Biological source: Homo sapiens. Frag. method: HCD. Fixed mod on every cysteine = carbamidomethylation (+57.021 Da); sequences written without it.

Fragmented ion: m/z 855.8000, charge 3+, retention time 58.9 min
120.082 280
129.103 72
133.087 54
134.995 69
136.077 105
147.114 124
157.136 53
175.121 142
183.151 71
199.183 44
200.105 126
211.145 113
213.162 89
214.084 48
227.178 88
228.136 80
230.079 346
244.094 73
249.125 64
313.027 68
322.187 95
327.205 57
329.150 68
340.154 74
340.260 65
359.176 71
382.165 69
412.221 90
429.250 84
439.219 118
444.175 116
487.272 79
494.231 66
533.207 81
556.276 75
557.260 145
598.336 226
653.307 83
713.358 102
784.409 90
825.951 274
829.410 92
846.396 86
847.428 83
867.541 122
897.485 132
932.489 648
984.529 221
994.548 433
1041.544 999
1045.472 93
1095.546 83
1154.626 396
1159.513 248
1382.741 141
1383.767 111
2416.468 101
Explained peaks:
175.121 y1 +R
322.187 y2 +F
598.336 y4 +LY
713.358 y5 +D
784.409 y6 +A
897.485 y7 +L
984.529 y8 +S
1041.544 y9 +G
1154.626 y10 +L
1382.741 y12 +DL
847.428 y15-NH3++
228.136 b4-H2O++
825.951 b15-H2O++
199.183 internal LL-CO
227.178 internal LL
230.079 internal DN
329.150 internal DNV
444.175 internal DNVD
120.082 F immonium
136.077 Y immonium
Plausible peptides:
#1 EKKSLLRDNVDLLGSLADLYFR - 0.90
Elemental formula: C115H189N31O35
Monoisotopic mass: 2564.3962 Da
Precursor error: -7.0 ppm
Backbone bonds with an ion: 10 of 21
From protein: Anaphase-promoting complex subunit 7 (ANAPC7, Q9UJX3)
Protein's organism: Homo sapiens
Stretches of unproven order: E1-V10, D11-L12, L19-Y20